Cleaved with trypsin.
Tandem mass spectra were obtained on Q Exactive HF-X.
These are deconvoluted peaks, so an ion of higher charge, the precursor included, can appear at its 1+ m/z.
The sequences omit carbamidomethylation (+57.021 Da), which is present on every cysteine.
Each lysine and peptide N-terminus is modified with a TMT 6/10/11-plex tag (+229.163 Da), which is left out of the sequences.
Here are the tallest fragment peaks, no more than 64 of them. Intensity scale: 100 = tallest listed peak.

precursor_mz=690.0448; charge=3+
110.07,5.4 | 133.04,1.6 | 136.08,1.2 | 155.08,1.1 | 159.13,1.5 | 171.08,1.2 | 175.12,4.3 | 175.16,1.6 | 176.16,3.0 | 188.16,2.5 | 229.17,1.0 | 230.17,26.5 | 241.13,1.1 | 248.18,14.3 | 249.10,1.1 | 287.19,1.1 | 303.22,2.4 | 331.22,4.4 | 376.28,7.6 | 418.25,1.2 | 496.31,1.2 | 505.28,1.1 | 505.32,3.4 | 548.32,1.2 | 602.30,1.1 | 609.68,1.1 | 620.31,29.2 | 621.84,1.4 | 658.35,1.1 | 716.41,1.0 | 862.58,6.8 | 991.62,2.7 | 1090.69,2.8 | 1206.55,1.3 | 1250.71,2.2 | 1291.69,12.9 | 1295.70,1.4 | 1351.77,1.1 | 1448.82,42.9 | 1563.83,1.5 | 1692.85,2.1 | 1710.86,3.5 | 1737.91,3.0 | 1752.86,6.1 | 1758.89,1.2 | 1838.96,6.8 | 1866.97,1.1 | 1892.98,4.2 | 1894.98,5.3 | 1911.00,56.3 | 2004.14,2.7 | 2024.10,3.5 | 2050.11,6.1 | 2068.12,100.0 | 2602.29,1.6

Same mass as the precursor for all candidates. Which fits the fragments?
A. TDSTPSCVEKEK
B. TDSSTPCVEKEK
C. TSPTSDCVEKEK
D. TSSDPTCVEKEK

D (TSSDPTCVEKEK). b and y ions with a match: 12 for A, 14 for B, 13 for C and 16 for D.

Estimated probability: 99%
Assigned peaks:
| m/z | ion |
|---|---|
| 133.04 | imm. C(cam) |
| 230.17 | tag ion |
| 303.22 | a1 |
| 331.22 | b1 |
| 376.28 | y1 |
| 418.25 | b2 |
| 496.31 | y4(2+) |
| 505.28 | b3 |
| 505.32 | y2 |
| 602.30 | b4-H2O |
| 620.31 | b4 |
| 862.58 | y3 |
| 991.62 | y4 |
| 1090.69 | y5 |
| 1206.55 | b9 |
| 1250.71 | y6 |
| 1351.77 | y7 |
| 1448.82 | y8 |
| 1692.85 | b11 |
| 1737.91 | y11 |
| 2068.12 | parent |